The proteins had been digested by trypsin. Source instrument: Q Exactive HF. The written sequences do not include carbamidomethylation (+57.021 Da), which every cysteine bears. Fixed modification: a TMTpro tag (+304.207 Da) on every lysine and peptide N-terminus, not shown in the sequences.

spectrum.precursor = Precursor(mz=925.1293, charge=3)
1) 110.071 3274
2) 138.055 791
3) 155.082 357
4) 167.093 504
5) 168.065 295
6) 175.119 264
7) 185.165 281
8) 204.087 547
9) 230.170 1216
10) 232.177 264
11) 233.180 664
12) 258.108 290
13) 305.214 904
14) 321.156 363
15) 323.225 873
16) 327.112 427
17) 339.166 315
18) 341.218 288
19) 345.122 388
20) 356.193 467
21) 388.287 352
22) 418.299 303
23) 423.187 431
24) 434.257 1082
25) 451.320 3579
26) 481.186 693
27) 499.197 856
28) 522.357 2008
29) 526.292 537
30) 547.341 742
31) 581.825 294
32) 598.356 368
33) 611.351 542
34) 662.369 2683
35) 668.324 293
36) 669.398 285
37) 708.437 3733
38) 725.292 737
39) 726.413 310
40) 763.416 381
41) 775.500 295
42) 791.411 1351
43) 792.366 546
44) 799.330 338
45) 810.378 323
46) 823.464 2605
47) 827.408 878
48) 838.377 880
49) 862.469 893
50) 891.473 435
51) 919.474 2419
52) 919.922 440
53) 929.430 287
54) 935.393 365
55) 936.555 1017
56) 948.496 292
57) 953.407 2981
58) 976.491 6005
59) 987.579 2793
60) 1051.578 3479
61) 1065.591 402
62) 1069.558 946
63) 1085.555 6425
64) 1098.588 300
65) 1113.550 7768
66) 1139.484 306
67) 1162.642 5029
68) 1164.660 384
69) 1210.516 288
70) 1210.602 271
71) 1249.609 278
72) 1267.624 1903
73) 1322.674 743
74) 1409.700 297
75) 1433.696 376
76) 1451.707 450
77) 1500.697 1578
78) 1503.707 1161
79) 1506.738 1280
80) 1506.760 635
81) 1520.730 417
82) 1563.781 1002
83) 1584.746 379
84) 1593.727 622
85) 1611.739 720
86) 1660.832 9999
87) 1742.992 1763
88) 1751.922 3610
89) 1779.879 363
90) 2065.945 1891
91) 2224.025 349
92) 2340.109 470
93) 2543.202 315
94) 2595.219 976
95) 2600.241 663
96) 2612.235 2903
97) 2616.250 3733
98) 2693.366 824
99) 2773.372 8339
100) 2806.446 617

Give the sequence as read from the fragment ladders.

The neutral mass of the precursor (m/z 925.1293, 3+) is 2772.366 Da.

y ions: C-terminus first, starting mass water plus a proton (19.018):
y1 451.320: +432.302 = K(+304.21)
y2 522.357: +71.037 = A
y3 708.437: +186.080 = W
y4 823.464: +115.027 = D
y5 936.555: +113.091 = L/I
y6 1065.591: +129.036 = E
y7 1162.642: +97.051 = P
y8 1322.674: +160.032 = C(+57.02)
y9 1409.700: +87.026 = S
y10 1506.760: +97.060 = P
y11 1563.781: +57.021 = G
y12 1660.832: +97.051 = P
y? 2340.109: +679.277 = a gap of unknown composition
Last y -> MH+ (whole peptide): 433.26 = E with the terminal +304.21

The b series goes from the N-terminus, and its starting value is a proton (1.007):
b1 434.257: +433.250 = E with the terminal +304.21
b2 547.341: +113.084 = L/I
b3 662.369: +115.028 = D
b4 791.411: +129.042 = E
b5 919.474: +128.063 = Q
b6 976.491: +57.017 = G
b7 1113.550: +137.059 = H
b8 1210.602: +97.052 = P
b9 1267.624: +57.022 = G
b11 1451.707: +184.083 = a gap consistent with P + S
b12 1611.739: +160.032 = C(+57.02)
b? 2065.945: +454.206 = a gap of unknown composition
End of the b ladder to MH+ - H2O: 689.42 = a gap of unknown composition

So the match is ELDEQGHPGPSCPEIDWAK, and its mass works out to 2772.367 Da. The masses do not tell L from I, so that choice is not read from the ladders.

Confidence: 99%
Fragment ions:
110.071	imm H
155.082	internal-PG
258.108	internal-EQ
305.214	whole tag
327.112	internal-PSC-H2O
339.166	internal-PGPS
345.122	internal-PSC
434.257	b_1
451.320	y_1
499.197	internal-PGPSC
522.357	y_2
547.341	b_2
581.825	y_7 2+
662.369	b_3
708.437	y_3
763.416	a_4
791.411	b_4
823.464	y_4
891.473	a_5
919.474	b_5
936.555	y_5
948.496	a_6
976.491	b_6
1065.591	y_6
1085.555	a_7
1113.550	b_7
1162.642	y_7
1210.602	b_8
1249.609	b_9-H2O
1267.624	b_9
1322.674	y_8
1409.700	y_9
1433.696	b_11-H2O
1451.707	b_11
1506.760	y_10
1563.781	y_11
1593.727	b_12-H2O
1611.739	b_12
1660.832	y_12
1779.879	y_13-H2O
2065.945	b_16
2340.109	y_18
2773.372	parent